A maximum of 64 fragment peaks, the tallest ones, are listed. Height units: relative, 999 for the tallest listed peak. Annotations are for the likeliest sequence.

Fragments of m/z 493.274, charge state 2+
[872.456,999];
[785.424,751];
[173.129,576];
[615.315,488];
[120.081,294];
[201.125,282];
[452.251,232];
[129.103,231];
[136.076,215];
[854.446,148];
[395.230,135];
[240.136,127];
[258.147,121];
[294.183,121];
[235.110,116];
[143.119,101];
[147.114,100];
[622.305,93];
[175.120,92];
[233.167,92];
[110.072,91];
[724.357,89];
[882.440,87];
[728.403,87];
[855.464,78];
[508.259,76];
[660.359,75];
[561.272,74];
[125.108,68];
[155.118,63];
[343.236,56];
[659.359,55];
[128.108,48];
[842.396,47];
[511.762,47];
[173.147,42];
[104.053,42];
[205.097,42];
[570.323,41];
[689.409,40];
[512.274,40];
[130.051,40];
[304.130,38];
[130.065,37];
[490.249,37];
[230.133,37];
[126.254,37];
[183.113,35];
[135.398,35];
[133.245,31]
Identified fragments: [(120.081, "imm(F)"), (129.103, "y1-H2O+"), (136.076, "imm(Y)"), (147.114, "y1+"), (173.129, "a2+"), (183.113, "b2-H2O+"), (201.125, "b2+"), (240.136, "b3-H2O+"), (258.147, "b3+"), (294.183, "y2+"), (395.230, "y3+"), (452.251, "y4+"), (615.315, "y5+"), (728.403, "y6+"), (785.424, "y7+"), (854.446, "y8-H2O+"), (872.456, "y8+")]
Best hit: LSGLYGTFK
Estimated confidence: almost certain, 99%
Mods: none; Formula: C47H72N10O13; Bond coverage: 8 of 8; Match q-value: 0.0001; Organism: Acididesulfobacillus acetoxydans; Precursor neutral mass: 984.533 Da; Order taken from the database: none

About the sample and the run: The sample material stems from Acididesulfobacillus acetoxydans. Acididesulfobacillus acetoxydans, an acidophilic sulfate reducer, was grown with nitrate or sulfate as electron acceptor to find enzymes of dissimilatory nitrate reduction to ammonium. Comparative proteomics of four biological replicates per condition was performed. enzyme=trypsin. Instrument and fragmentation method: Orbitrap Exploris 480, HCD.